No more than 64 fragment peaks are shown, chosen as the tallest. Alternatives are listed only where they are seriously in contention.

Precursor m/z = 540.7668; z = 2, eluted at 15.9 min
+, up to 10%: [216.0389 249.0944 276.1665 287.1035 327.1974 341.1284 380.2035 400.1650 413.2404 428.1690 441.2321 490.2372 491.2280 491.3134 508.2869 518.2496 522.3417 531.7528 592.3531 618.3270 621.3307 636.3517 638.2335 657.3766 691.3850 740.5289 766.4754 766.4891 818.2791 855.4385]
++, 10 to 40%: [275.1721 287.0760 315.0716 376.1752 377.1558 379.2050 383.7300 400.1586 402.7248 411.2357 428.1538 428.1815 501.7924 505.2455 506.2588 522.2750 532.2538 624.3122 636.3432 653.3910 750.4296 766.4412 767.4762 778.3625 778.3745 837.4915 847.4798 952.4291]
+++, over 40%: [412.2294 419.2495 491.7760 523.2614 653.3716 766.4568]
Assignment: Y[Phospho]ALIQHQK (99%)
Precursor mass error: +2.4 ppm | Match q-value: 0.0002 | Order taken from the database: I4-Q5, Q7-K8
Peak identities:
* 275.1721 = y2
* 412.2294 = y3
* 653.3716 = y5
* 766.4568 = y6
* 383.7300 = y6++
* 837.4915 = y7
* 419.2495 = y7++
* 315.0716 = b2
* 428.1538 = b3
* 522.2750 = y4-H2O
* 523.2614 = y4-NH3
* 636.3432 = y5-NH3
* 216.0389 = a1
* 287.0760 = a2
* 400.1650 = a3
* 491.7760 = precursor-H3PO4++
* 531.7528 = precursor-H2O++
* 532.2538 = precursor-NH3++
* 379.2050 = internal-IQH

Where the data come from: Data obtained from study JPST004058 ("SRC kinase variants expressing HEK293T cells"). The analysed material came from Homo sapiens. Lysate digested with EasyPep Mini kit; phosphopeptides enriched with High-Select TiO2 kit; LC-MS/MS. Conditions of this sample: strain: HEK293T; material: cell lysate; extract: TiO2 phosphopeptide enrichment. Protease: trypsin.